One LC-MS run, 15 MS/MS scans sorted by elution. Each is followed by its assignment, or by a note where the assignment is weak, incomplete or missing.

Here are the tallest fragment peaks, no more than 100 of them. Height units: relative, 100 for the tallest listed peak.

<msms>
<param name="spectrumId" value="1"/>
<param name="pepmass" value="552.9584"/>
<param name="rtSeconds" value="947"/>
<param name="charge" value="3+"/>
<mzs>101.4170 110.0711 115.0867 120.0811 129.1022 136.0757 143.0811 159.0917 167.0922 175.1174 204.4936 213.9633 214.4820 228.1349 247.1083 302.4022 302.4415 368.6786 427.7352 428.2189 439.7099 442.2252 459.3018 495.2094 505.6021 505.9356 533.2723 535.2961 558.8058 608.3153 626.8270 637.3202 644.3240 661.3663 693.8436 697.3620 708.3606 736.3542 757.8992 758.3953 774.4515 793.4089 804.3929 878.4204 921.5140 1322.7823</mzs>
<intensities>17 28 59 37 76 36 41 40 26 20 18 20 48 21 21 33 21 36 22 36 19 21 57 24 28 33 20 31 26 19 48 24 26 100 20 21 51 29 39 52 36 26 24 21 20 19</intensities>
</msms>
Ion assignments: Imm-H = 110.0711 | a2 = 115.0867 | Imm-F = 120.0811 | y1-H2O = 129.1022 | Imm-Y = 136.0757 | b2 = 143.0811 | b6++ = 368.6786 | y4 = 459.3018 | int YHH[Carbamidomethyl] = 495.2094 | y12+++ = 505.6021 | y12+++ iso1 = 505.9356 | b9-H2O++ = 533.2723 | y10++ = 626.8270 | y6-NH3 = 644.3240 | y6 = 661.3663 | y11++ = 708.3606 | b6 = 736.3542 | y12++ = 757.8992 | y12++ iso1 = 758.3953 | y7 = 774.4515 | y13++ = 793.4089 | y8 = 921.5140
Best candidate: AAVYHH[Carbamidomethyl]FISDGVRK - 40%; or AAVYH[Carbamidomethyl]HFISDGVRK - 35%
These differ only in where the modification sits.

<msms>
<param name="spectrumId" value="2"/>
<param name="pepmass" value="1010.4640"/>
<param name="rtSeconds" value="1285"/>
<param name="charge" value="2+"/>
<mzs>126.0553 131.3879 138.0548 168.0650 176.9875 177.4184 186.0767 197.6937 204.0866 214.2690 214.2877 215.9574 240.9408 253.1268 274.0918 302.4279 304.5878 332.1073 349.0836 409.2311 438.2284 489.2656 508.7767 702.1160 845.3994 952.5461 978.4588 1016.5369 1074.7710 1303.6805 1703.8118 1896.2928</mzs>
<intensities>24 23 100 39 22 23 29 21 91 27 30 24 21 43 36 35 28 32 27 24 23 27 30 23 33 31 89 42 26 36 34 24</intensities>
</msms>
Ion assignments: y2 = 253.1268 | b3 = 332.1073 | y3 = 409.2311 | y8-CH4SO = 952.5461 | p-CH4SO++ = 978.4588 | y8 = 1016.5369 | y11 = 1303.6805
Best candidate: SEDAGGAEGETPHM[Oxidation]LLRPH - 85%
Calculated mass: 2018.9116 Da
Bond coverage: 5 of 18
Cleavage: one end was not made by the enzyme

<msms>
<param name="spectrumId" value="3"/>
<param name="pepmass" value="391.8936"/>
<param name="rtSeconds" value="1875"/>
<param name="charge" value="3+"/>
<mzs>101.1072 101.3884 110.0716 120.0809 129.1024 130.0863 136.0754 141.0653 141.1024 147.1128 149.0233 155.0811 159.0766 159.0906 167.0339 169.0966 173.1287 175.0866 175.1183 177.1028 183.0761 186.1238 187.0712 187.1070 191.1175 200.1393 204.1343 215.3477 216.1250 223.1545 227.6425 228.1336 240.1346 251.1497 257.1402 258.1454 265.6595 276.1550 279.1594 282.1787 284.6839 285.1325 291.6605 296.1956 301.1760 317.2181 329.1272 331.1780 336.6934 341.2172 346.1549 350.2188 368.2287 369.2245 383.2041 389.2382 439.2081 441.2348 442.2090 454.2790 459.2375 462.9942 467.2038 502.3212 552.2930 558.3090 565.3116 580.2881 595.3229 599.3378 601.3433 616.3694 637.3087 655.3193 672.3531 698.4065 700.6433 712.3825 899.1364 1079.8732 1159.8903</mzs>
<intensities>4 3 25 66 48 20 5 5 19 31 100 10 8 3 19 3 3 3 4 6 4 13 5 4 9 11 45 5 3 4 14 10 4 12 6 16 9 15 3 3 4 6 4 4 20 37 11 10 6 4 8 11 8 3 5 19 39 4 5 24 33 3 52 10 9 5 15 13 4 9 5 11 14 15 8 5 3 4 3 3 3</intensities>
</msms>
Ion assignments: Imm-K = 101.1072 | y1-H2O = 129.1024 | y1-NH3 = 130.0863 | y1 = 147.1128 | y2-H2O = 258.1454 | y2 = 276.1550 | b2-NH3 = 329.1272 | int NLI = 341.2172 | b2 = 346.1549 | y3 = 389.2382 | b3-H2O = 441.2348 | b3-NH3 = 442.2090 | b3 = 459.2375 | y4 = 502.3212 | b4 = 558.3090 | y5-NH3 = 599.3378 | y5 = 616.3694 | b5-NH3 = 655.3193 | b5 = 672.3531 | y6-NH3 = 698.4065
Best candidate: K[Carbamidomethyl]C[Carbamidomethyl]LVNLIEK - 75%; or [Carbamidomethyl]-KC[Carbamidomethyl]LVNLIEK - 15%
These differ only in where the modification sits.

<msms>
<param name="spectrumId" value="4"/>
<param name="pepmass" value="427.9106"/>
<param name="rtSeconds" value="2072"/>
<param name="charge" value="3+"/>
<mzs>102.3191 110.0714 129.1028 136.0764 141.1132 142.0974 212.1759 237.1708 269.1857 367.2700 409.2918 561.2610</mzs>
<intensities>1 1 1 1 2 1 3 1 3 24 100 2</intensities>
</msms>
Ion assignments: -
Best candidate: unassigned

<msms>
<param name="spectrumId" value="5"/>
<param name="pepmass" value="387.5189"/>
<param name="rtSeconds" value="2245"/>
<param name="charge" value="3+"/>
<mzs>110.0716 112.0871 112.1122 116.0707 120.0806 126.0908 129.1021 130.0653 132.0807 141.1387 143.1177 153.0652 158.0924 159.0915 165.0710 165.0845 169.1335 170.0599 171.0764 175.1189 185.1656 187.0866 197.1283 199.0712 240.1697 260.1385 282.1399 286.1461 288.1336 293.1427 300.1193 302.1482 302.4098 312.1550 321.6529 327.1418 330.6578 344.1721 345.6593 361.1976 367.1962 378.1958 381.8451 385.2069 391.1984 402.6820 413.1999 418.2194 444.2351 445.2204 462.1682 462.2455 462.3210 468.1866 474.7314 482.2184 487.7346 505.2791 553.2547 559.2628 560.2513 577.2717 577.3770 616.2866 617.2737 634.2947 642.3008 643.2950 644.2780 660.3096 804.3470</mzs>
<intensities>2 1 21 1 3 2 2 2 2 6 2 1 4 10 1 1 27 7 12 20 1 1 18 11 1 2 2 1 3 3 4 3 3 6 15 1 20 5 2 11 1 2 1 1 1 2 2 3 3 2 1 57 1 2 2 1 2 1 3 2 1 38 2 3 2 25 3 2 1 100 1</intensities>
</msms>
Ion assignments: Imm-H = 110.0716 | Imm-R-NH3 = 112.0871 | Imm-F = 120.0806 | y1-NH3 = 158.0924 | Imm-W = 159.0915 | y1 = 175.1189 | y5++ = 345.6593 | p-NH3+++ = 381.8451 | y7++ = 402.6820 | y3 = 482.2184 | y9++ = 487.7346 | y4 = 553.2547
Best candidate: WGLGGHAFC[Carbamidomethyl]R - 90%
Calculated mass: 1159.5345 Da
Bond coverage: 6 of 9
Cleavage: one end was not made by the enzyme

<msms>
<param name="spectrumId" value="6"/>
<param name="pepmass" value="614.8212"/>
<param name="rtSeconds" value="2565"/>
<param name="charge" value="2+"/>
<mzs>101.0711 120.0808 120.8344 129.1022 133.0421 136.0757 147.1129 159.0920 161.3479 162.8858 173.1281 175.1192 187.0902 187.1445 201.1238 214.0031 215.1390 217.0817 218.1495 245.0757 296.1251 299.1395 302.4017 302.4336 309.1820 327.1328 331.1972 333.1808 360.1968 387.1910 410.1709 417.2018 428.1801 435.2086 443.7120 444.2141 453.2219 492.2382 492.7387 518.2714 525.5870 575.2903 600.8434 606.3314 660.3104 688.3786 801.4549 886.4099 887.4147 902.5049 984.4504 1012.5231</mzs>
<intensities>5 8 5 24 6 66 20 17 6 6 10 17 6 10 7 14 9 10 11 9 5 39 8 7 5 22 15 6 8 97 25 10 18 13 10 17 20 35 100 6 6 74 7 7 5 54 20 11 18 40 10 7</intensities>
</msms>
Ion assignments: Imm-Q = 101.0711 | Imm-Y = 136.0757 | y1 = 175.1192 | a2 = 299.1395 | b2 = 327.1328 | y3 = 360.1968 | b3-H2O = 410.1709 | b3 = 428.1801 | y5 = 518.2714 | y6 = 575.2903 | y7 = 688.3786 | y8 = 801.4549 | y9 = 902.5049
Best candidate: YYTLIGASGQR - 99%
Calculated mass: 1227.6248 Da
Bond coverage: 7 of 10
Cleavage: one end was not made by the enzyme

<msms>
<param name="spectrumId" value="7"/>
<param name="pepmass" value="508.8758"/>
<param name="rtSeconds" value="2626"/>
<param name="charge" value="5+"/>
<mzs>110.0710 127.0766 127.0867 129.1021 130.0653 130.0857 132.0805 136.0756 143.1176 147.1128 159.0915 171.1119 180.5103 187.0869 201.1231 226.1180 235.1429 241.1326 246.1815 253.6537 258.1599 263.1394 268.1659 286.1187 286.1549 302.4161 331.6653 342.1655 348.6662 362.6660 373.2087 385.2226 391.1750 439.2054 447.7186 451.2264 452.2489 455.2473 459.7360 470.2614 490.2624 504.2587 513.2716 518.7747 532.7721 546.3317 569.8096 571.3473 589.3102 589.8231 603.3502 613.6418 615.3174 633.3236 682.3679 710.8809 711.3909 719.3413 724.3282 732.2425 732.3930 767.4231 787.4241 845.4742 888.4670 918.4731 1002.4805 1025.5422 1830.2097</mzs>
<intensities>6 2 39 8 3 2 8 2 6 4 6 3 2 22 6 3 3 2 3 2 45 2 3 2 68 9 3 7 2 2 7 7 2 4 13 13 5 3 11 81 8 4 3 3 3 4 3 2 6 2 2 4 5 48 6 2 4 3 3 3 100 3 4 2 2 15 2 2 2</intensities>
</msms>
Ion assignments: Imm-H = 110.0710 | y1-H2O = 129.1021 | y1-NH3 = 130.0857 | y1 = 147.1128 | y2 = 246.1815 | b6++ = 362.6660 | b8-NH3++ = 439.2054 | b8++ = 447.7186 | y12+++ = 455.2473 | b9++ = 504.2587 | y9++ = 513.2716 | y4 = 546.3317 | y10++ = 569.8096 | b11++ = 589.3102 | y5 = 603.3502 | b17+++ = 613.6418 | y12++ = 682.3679 | y13++ = 710.8809 | b6 = 724.3282 | y14++ = 767.4231 | y8 = 888.4670 | y9 = 1025.5422
Best candidate: KAEEEHLGILGPQLHADVGDK[Carbamidomethyl]VK - 35%

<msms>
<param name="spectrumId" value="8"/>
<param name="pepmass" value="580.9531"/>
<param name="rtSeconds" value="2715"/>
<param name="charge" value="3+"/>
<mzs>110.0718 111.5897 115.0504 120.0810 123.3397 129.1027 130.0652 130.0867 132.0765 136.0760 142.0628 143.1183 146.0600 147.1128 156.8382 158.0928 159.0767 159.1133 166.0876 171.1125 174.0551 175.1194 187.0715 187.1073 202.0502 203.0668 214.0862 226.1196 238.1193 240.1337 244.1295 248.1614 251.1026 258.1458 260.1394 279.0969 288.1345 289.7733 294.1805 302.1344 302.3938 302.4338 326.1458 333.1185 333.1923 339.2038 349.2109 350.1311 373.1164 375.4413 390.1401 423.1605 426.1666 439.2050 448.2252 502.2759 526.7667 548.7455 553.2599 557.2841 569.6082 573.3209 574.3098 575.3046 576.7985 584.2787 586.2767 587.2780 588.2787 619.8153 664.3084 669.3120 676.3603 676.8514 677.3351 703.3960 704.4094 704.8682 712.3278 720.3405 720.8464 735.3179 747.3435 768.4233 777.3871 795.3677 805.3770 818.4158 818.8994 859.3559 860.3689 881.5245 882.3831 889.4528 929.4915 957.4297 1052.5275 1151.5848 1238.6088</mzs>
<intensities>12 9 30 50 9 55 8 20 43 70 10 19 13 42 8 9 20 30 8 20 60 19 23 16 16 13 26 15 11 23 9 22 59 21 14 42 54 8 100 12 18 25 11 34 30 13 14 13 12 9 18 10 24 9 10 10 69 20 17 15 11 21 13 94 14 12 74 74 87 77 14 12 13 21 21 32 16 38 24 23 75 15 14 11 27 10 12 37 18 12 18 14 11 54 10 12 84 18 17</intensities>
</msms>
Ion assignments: y1-H2O = 129.1027 | y1-NH3 = 130.0867 | Imm-Y = 136.0760 | y1 = 147.1128 | int GLS-H2O = 240.1337 | y2 = 248.1614 | int GLS = 258.1458 | b2 = 333.1185 | y3 = 349.2109 | int YAD = 350.1311 | b3-NH3 = 373.1164 | b3 = 390.1401 | y9++ = 526.7667 | y5-H2O = 557.2841 | y5 = 575.3046 | y11++ = 619.8153 | y12++ = 676.3603 | y6 = 703.3960 | y13++ = 704.8682 | b13++ = 747.3435 | y14-NH3++ = 805.3770 | y7 = 818.4158 | y8 = 889.4528 | y9 = 1052.5275 | y10 = 1151.5848 | y11 = 1238.6088
Best candidate: NW[Dioxidation]GLSVYADKPETTK - 90%
Calculated mass: 1739.8366 Da
Bond coverage: 12 of 14

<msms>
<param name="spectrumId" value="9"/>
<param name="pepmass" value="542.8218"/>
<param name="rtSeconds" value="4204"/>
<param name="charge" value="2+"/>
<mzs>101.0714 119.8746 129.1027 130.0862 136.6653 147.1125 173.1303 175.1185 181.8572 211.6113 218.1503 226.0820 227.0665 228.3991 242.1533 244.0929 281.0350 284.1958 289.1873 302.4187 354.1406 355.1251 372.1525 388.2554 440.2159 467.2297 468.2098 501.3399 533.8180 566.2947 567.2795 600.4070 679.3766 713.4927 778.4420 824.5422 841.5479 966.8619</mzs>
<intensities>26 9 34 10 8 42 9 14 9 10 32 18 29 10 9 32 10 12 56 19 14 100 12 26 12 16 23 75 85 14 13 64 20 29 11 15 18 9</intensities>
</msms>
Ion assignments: a1 = 101.0714 | y1-H2O = 129.1027 | y1-NH3 = 130.0862 | y1 = 147.1125 | y2 = 218.1503 | b2-H2O = 226.0820 | b2-NH3 = 227.0665 | b2 = 244.0929 | int LVA = 284.1958 | y3 = 289.1873 | b3-H2O = 354.1406 | b3-NH3 = 355.1251 | b3 = 372.1525 | y4 = 388.2554 | b4-H2O = 467.2297 | b4-NH3 = 468.2098 | y5 = 501.3399 | p-H2O++ = 533.8180 | b5-H2O = 566.2947 | b5-NH3 = 567.2795 | y6 = 600.4070 | b6-H2O = 679.3766 | y7 = 713.4927 | b7-H2O = 778.4420 | y8 = 841.5479
Best candidate: QDQLVLVAAK - 99%
Calculated mass: 1083.6288 Da
Bond coverage: 8 of 9
Cleavage: one end was not made by the enzyme

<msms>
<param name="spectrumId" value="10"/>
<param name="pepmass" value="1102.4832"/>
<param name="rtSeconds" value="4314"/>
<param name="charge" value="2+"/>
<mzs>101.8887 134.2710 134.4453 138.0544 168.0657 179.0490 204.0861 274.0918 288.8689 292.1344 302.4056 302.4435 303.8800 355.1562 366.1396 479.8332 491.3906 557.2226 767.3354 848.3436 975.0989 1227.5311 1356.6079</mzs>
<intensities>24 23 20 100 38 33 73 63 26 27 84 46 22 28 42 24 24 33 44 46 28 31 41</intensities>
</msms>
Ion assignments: y1 = 179.0490 | y2 = 292.1344 | int PTNDE = 557.2226 | b6 = 767.3354 | y7 = 848.3436 | b11 = 1356.6079
Best candidate: HQPQEFPTYVEPTNDEIC[Carbamidomethyl] - 60%

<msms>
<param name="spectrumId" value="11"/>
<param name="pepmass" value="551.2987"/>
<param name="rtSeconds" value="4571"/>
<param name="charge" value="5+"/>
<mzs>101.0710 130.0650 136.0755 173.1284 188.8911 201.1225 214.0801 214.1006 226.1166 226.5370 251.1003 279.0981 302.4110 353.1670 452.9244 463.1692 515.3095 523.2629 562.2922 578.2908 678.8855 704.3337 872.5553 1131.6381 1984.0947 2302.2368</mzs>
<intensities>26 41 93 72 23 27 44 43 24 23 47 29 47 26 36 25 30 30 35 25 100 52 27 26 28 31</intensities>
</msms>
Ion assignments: Imm-Q = 101.0710 | a2 = 173.1284 | b2 = 201.1225 | y11+++ = 452.9244 | b10++ = 578.2908 | y11++ = 678.8855 | y7 = 872.5553 | y9 = 1131.6381 | y16 = 1984.0947
Best candidate: SITC[Carbamidomethyl]IHGVWTQLPQC[Carbamidomethyl]VAIDKLK[Carbamidomethyl]K - 15%; or SITC[Carbamidomethyl]IHGVWTQLPQC[Carbamidomethyl]VAIDK[Carbamidomethyl]LKK - 15%
These differ only in where the modification sits.

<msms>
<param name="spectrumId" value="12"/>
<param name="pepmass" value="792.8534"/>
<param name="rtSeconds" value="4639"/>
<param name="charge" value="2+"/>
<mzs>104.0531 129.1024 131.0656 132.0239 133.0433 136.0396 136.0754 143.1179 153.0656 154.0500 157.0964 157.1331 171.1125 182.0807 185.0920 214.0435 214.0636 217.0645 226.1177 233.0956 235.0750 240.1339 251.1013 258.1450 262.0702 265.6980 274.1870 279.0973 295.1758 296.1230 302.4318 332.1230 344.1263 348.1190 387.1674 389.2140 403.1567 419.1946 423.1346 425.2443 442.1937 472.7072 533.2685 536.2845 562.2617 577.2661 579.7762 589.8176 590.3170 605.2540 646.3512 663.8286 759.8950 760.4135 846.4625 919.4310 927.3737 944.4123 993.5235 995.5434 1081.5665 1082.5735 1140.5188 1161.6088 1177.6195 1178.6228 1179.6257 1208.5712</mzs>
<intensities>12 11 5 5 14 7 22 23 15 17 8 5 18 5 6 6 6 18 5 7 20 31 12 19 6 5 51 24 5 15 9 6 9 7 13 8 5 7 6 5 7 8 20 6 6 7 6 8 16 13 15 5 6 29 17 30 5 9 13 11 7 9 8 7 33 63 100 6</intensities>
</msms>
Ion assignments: Imm-M = 104.0531 | Imm-Y = 136.0754 | a2 = 171.1125 | y1 = 182.0807 | y2-NH3 = 279.0973 | y2 = 296.1230 | b4 = 442.1937 | b5 = 605.2540 | b9-NH3 = 927.3737 | b9 = 944.4123 | b11-H2O = 1140.5188
Best candidate: TPENYPNAGLTMNY - 90%
Calculated mass: 1583.6926 Da
Bond coverage: 5 of 13
Cleavage: one end was not made by the enzyme

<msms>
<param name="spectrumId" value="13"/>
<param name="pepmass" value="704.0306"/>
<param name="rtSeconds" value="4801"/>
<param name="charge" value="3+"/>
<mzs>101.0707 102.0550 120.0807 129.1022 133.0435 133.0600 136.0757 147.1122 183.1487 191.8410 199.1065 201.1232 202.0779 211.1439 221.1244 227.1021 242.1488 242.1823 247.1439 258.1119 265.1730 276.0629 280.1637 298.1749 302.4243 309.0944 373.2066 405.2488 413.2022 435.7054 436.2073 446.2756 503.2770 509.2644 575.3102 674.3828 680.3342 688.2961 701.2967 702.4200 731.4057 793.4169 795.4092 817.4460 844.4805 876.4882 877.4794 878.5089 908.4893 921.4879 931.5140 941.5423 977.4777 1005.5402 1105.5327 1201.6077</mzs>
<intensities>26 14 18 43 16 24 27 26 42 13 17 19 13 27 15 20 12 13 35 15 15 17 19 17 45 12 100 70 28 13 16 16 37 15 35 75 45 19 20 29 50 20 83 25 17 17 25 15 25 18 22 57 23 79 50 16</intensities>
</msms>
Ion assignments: Imm-Q = 101.0707 | y1-H2O = 129.1022 | Imm-C(cam) = 133.0435 | Imm-Y = 136.0757 | y1 = 147.1122 | b2 = 242.1823 | int PTV-H2O = 280.1637 | int PTV = 298.1749 | b3 = 405.2488 | int PTVN[Deamidated] = 413.2022 | y9++ = 503.2770 | b6 = 702.4200 | y7-CH4SO = 731.4057 | y7 = 795.4092 | b7 = 817.4460 | y8 = 908.4893 | y9-CH4SO = 941.5423 | b8 = 977.4777 | y9 = 1005.5402 | b9 = 1105.5327
Best candidate: KIYPTVN[Deamidated]C[Carbamidomethyl]QPLGMISLM[Oxidation]K - 50%; or KIYPTVN[Deamidated]C[Carbamidomethyl]QPLGM[Oxidation]ISLMK - 45%
These differ only in where the modification sits.

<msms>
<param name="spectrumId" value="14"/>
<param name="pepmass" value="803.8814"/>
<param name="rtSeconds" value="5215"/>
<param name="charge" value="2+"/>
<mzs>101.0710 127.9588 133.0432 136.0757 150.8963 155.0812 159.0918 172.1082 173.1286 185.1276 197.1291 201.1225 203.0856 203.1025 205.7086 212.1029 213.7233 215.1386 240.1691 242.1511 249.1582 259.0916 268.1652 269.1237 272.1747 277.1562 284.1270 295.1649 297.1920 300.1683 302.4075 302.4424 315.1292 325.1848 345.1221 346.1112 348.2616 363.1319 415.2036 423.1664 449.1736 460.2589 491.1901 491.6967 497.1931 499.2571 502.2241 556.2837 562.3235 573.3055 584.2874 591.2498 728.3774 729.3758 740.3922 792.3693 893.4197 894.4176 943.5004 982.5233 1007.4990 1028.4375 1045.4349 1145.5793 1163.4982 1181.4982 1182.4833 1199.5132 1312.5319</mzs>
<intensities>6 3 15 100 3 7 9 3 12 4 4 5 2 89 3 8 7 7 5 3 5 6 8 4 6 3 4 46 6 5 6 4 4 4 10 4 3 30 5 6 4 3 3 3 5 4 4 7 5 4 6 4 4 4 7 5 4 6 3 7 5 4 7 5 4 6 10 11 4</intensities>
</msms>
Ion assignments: Imm-C(cam) = 133.0432 | Imm-Y = 136.0757 | a2 = 173.1286 | b2 = 201.1225 | int GPG = 212.1029 | int LGP = 268.1652 | int GPN = 269.1237 | y2-H2O = 277.1562 | y2 = 295.1649 | int GPGL = 325.1848 | y5 = 562.3235 | b11 = 1045.4349 | b13-H2O = 1181.4982 | b13-NH3 = 1182.4833 | b13 = 1199.5132
Best candidate: SLGPNSC[Carbamidomethyl]SANGPGLYL - 60%

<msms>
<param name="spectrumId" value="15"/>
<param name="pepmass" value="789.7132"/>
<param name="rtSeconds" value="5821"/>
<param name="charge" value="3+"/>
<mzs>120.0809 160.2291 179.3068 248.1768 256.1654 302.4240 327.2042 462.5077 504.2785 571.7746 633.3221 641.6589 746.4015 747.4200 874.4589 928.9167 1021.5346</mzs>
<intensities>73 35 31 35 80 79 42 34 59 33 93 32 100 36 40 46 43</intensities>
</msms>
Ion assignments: Imm-F = 120.0809 | b3 = 256.1654 | b4 = 327.2042 | y4 = 504.2785 | y5 = 633.3221 | y6 = 746.4015 | y7 = 874.4589 | y8 = 1021.5346
Best candidate: AALAAFNAQN[Deamidated]N[Deamidated]GSNFQLEEISR - 25%; or AALAAFN[Deamidated]AQNN[Deamidated]GSNFQLEEISR - 25%; or AALAAFNAQNN[Deamidated]GSN[Deamidated]FQLEEISR - 20%; or AALAAFN[Deamidated]AQN[Deamidated]NGSNFQLEEISR - 5%
These differ only in where the modification sits.

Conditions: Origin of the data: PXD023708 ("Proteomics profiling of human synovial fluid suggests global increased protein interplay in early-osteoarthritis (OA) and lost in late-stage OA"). Taxonomy: Homo sapiens. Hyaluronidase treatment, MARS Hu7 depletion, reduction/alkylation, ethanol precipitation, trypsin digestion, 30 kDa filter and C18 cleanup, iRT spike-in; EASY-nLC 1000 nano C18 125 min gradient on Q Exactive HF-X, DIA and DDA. Sample conditions: material: synovial fluid; clinical group: knee osteoarthritis. The proteins underwent trypsin digestion. Instrument and fragmentation method: Q Exactive HF-X, HCD.